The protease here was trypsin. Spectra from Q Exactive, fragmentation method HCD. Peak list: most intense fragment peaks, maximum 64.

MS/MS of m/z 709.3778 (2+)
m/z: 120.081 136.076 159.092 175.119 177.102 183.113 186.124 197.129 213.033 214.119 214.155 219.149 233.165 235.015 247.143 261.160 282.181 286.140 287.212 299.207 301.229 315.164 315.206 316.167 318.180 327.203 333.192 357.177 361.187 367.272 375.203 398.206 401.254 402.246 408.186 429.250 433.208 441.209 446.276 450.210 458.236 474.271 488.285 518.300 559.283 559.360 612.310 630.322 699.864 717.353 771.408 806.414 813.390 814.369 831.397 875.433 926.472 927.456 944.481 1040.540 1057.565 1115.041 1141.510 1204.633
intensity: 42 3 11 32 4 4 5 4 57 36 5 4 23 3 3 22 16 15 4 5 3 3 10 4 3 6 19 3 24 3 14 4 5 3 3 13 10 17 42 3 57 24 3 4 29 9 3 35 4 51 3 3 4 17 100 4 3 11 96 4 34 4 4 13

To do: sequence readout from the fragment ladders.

The 2+ precursor ion, m/z 709.3778, has neutral mass 1416.741 Da.

For the y series, read from the C-terminus and start from water plus a proton (19.018):
y1 175.119: +156.101 = R
y? 458.236: +283.117 = perhaps P + W (order unknown)
y? 559.283: +101.047 = T
y? 630.322: +71.039 = A
y? 717.353: +87.031 = S
y? 831.397: +114.044 = N
y? 944.481: +113.084 = L/I
y? 1204.633: +260.152 = perhaps F + L/I (order unknown)
Beyond the last y ion, up to the whole peptide (MH+): 213.12 = perhaps G + R, or N + V (order unknown)

b ladder from the N-terminus, baseline proton = 1.007:
b? 214.119: +213.112 = perhaps G + R, or N + V (order unknown)
b? 361.187: +147.068 = F
b? 474.271: +113.084 = L/I
b? 1057.565: +583.294 = a stretch that the mass alone does not identify
Subtracting water and the last b ion from MH+: 342.17 = perhaps R + W (order unknown)

Across the two ladders, b 1057.565 to the complement of y 458.236: 97.05 = P
Across the two ladders, b 1057.565 to the complement of y 175.119: 186.07 = perhaps W, or A + D, or E + G (order unknown)

Putting the steps together: <213.112>FLLNSATP<186.07>R. This is not a full sequence. Mass does not tell L from I, so L stands for either.

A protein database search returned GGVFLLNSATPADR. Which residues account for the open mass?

Gap 213.112 -> GGV (213.111)
Gap 186.07 -> AD (186.064)
Its calculated mass is 1416.736 Da, and the precursor gives 1416.741.

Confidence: very strong, 99%
Annotated peaks:
120.081	imm F
175.119	y1
186.124	a3
214.119	b3
219.149	int. VF-CO
233.165	int. FL-CO
247.143	int. VF
261.160	int. FL
315.164	int. LNS
333.192	a4
357.177	int. SATP
361.187	b4
441.209	y4-NH3
446.276	a5
458.236	y4
474.271	b5
488.285	int. FLLN
559.283	y5
612.310	y6-H2O
630.322	y6
717.353	y7
771.408	b8-NH3
813.390	y8-H2O
814.369	y8-NH3
831.397	y8
926.472	y9-H2O
927.456	y9-NH3
944.481	y9
1040.540	b11-NH3
1057.565	b11
1204.633	y11